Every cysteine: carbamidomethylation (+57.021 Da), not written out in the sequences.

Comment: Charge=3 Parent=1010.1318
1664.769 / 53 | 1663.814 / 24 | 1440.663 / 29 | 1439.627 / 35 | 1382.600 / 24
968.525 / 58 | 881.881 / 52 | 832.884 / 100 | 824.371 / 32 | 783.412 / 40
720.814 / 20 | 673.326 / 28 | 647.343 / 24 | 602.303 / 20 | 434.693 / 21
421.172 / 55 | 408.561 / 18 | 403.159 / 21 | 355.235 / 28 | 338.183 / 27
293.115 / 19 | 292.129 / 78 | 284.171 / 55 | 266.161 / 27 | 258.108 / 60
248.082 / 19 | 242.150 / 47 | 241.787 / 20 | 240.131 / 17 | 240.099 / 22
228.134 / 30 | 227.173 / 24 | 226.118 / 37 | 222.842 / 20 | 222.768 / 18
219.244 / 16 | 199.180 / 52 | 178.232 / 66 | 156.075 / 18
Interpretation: ILQEYQVQYTPQGDS(+79.97)DDGKGNQTVHK
Assignment confidence: fairly confident
Modified residues: phosphorylation on S15 | Precursor error: +4.1 ppm | Intensity explained: 72% | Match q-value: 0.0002 | Taxon: Mus musculus
Annotation: y2+ = 284.171, y7+ = 783.412, y9+ = 968.525, y16++ = 881.881, b2+ = 227.173, b3+ = 355.235, b5+ = 647.343, b14+ = 1663.814, y2-H2O+ = 266.161, y14-H3PO4+ = 1439.627, y16-H3PO4+ = 1664.769, y16-H3PO4++ = 832.884, a2+ = 199.180, internal-PQ = 226.118, internal-QV = 228.134, internal-QE-H2O = 240.099, internal-LQ = 242.150, internal-QE = 258.108, internal-YQ = 292.129, internal-EY = 293.115, internal-TVH = 338.183, internal-QEY-H2O = 403.159, internal-QEY = 421.172

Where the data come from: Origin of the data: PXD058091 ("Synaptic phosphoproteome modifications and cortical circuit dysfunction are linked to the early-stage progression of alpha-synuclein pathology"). Source organism: Mus musculus. enzyme=trypsin. Acquisition: HCD on Orbitrap Fusion Lumos.